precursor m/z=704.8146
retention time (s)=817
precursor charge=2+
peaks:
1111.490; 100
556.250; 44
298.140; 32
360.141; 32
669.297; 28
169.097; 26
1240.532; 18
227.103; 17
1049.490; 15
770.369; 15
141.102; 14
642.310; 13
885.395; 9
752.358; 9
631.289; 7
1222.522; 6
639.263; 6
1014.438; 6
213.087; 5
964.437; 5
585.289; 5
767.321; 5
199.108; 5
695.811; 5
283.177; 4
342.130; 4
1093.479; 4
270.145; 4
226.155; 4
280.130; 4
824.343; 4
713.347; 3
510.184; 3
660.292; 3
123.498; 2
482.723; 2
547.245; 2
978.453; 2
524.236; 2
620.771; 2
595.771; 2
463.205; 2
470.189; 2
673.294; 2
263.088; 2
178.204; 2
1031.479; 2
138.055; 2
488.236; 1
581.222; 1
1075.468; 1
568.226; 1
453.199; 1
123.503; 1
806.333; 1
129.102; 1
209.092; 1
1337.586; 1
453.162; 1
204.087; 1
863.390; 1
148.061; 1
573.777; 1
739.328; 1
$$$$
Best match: APEPEDGAGPKPDE (0.99)
Modifications: none; Formula: C59H89N15O25; Theoretical neutral mass: 1407.6154 Da; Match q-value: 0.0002; Source protein: Uncharacterized protein (LOC112277050, A0A7I4CL31); Position in protein: 197-210; Protein's organism: Physcomitrium patens; Measured neutral mass: 1407.615 Da
Matched peaks:
- a(2), 141.102
- y(1), 148.061
- b(2), 169.097
- int. PE-28, 199.108
- int. PE-18, 209.092
- int. PD, 213.087
- int. PK, 226.155
- int. PE, 227.103
- y(2), 263.088
- a(3), 270.145
- b(3)-18, 280.130
- int. GPK, 283.177
- b(3), 298.140
- y(3)-18, 342.130
- y(3), 360.141
- int. PEPE, 453.199
- int. PEDGA, 470.189
- y(4), 488.236
- b(5), 524.236
- y(11)-18(2+), 547.245
- y(11)(2+), 556.250
- int. PEPED, 568.226
- b(12)(2+), 573.777
- y(5), 585.289
- y(12)(2+), 620.771
- b(13)(2+), 631.289
- b(6), 639.263
- y(6), 642.310
- y(13)-18(2+), 660.292
- y(13)(2+), 669.297
- p-18(2+), 695.811
- y(7), 713.347
- a(8), 739.328
- y(8)-18, 752.358
- b(8), 767.321
- y(8), 770.369
- b(9)-18, 806.333
- b(9), 824.343
- y(9), 885.395
- y(10), 1014.438
- b(11)-18, 1031.479
- b(11), 1049.490
- y(11)-18, 1093.479
- y(11), 1111.490
- y(12)-18, 1222.522
- y(12), 1240.532
- y(13), 1337.586

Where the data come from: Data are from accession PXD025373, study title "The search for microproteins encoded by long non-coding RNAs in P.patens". The sample derives from Physcomitrium patens. These are peptides measured without any protease digest. Acquisition: HCD on Q Exactive HF.